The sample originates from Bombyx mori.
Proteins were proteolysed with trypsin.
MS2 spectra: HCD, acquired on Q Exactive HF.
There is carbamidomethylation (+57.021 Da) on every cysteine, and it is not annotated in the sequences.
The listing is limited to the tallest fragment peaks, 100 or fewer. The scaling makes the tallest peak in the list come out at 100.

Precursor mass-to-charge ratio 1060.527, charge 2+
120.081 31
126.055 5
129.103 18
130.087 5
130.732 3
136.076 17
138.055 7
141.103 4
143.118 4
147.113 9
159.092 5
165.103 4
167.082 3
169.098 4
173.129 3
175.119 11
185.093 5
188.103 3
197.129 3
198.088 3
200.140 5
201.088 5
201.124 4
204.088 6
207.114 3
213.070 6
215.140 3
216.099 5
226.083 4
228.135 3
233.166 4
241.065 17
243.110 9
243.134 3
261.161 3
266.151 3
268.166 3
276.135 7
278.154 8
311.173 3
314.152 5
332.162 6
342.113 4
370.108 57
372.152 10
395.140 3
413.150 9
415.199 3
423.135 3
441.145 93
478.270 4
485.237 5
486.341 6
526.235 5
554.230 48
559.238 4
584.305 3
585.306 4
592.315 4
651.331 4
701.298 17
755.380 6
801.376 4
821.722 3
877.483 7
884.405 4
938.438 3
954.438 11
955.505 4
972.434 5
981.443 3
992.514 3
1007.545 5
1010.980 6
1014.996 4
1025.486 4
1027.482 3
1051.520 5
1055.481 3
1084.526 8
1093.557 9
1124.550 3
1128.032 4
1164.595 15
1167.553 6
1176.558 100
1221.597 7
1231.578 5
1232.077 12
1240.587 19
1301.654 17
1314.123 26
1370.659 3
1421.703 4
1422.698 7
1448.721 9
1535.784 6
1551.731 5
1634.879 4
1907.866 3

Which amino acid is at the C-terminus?
R = arginine.

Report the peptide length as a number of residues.
The peptide has 18 residues.

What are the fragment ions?
175.119 [y1] | 486.341 [y4] | 877.483 [y7] | 992.514 [y8] | 1093.557 [y9] | 1164.595 [y10] | 1301.654 [y11] | 651.331 [y11^2] | 1448.721 [y12] | 216.099 [b2] | 559.238 [b5] | 1027.482 [b9] | 198.088 [b2-H2O] | 311.173 [b3-H2O] | 801.376 [b7-H2O] | 938.438 [b8-H2O] | 188.103 [a2] | 1051.520 [precursor-H2O^2] | 120.081 [immonium F]

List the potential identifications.
NTIDDLFHATDFEDVIVR
Assignment confidence: 99%
Not ruled out: n/a

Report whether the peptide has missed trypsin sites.
The peptide contains none.

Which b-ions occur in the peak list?
b2, b5 and b9.

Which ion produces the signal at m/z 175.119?
At m/z 175.119: y1, corresponding to the last residue (R), charge 1+.